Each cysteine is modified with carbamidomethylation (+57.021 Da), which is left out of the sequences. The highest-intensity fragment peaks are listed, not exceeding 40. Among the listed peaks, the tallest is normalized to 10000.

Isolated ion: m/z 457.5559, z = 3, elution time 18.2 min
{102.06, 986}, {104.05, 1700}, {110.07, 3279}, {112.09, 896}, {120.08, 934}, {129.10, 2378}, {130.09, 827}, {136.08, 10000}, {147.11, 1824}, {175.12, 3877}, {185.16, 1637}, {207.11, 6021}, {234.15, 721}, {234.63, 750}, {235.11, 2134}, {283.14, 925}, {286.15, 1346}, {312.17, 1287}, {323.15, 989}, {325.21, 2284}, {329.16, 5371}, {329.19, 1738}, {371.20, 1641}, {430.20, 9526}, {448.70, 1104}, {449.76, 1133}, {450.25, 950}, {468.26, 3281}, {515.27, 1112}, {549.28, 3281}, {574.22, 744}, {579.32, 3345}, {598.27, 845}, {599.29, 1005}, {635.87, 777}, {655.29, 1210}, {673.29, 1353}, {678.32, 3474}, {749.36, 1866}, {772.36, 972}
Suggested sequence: AYHDSVVMPHSK
Probability: 0.99
Modified residues: none
Mass error: +0.7 ppm
Bond coverage: 7 of 11
Neutral mass: 1369.646 Da
Peak identities: 104.05 = immonium M, 110.07 = immonium H, 129.10 = y1-H2O, 130.09 = y1-NH3, 136.08 = immonium Y, 147.11 = y1, 207.11 = a2, 234.15 = y2, 234.63 = y4 2+, 371.20 = y3, 450.25 = y4-H2O, 468.26 = y4, 574.22 = b5, 599.29 = y5, 655.29 = b6-H2O, 673.29 = b6, 772.36 = b7

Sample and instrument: Species sampled: Frankia alni ACN14a. The sample: strain: ACN14a. The proteins underwent trypsin digestion. Data acquired on Q Exactive.